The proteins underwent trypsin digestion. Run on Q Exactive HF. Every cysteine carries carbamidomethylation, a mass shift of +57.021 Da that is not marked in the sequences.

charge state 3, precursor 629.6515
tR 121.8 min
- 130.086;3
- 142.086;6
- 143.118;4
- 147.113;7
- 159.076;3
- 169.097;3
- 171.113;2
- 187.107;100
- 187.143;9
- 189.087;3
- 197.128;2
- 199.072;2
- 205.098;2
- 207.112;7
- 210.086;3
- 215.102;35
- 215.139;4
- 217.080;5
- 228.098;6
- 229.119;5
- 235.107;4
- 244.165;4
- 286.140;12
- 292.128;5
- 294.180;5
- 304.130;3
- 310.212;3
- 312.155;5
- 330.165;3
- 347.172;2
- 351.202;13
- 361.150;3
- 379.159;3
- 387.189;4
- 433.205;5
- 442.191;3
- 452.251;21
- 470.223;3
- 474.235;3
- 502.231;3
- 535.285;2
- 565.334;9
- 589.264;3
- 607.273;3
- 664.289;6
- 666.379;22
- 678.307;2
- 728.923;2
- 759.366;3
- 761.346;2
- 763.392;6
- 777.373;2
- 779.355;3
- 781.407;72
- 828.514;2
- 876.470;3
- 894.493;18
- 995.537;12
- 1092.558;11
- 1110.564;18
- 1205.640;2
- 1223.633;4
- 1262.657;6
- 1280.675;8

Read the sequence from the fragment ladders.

The precursor has m/z 629.6515 and charge 3+, which gives a neutral mass of 1885.933 Da.

y ions: C-terminus first, starting mass water plus a proton (19.018):
y1 147.113: +128.095 = K
y2 294.180: +147.067 = F
y3 351.202: +57.022 = G
y4 452.251: +101.049 = T
y5 565.334: +113.083 = L/I
y6 666.379: +101.045 = T
y7 781.407: +115.028 = D
y8 894.493: +113.086 = L/I
y9 995.537: +101.044 = T
y10 1110.564: +115.027 = D
y12 1280.675: +170.111 = possibly A + V, or G + L/I (order not shown)
From the last y ion to the intact peptide (MH+): 606.26 = a gap, not read here

b series, read from the N-terminus, starting from a proton (1.007):
b2 215.102: +214.095 = possibly D + V (order not shown)
b3 286.140: +71.038 = A
b? 607.273: +321.133 = a gap, not read here
b? 664.289: +57.016 = G
b? 777.373: +113.084 = L/I

From these steps alone: [214.095 Da]A[321.133 Da]GLDTLDTLTGFK. Any L could be I.

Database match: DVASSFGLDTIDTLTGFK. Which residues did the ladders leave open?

DV weighs 214.095, for the gap of 214.095.
SSF weighs 321.132, for the gap of 321.133.
Peptide mass: 1885.931 Da (calculated).

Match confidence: 99%
Identified fragments: {"187.107": "a2+", "781.407": "y7+", "215.102": "b2+", "666.379": "y6+", "452.251": "y4+", "1110.564": "y10+", "894.493": "y8+", "351.202": "y3+", "286.140": "b3+", "995.537": "y9+", "1092.558": "y10-H2O+", "187.143": "internal TI-CO", "565.334": "y5+", "1280.675": "y12+", "207.112": "internal SF-CO", "147.113": "y1+", "763.392": "y7-H2O+", "1262.657": "y12-H2O+", "664.289": "b7+", "294.180": "y2+", "433.205": "internal FGLD", "217.080": "internal DT", "292.128": "internal SFG", "229.119": "internal LD", "312.155": "internal LDT-H2O", "235.107": "internal SF", "143.118": "internal VA-CO", "387.189": "internal GLDT", "215.139": "internal TI", "130.086": "y1-NH3+", "607.273": "b6+", "189.087": "internal DT-CO", "159.076": "internal AS", "589.264": "b6-H2O+", "442.191": "b5-H2O+", "330.165": "internal LDT", "379.159": "internal SSFG", "759.366": "b8-H2O+", "777.373": "b8+", "1205.640": "y11-H2O+", "171.113": "internal VA", "197.128": "internal TI-H2O", "199.072": "internal DT-H2O", "205.098": "internal FG"}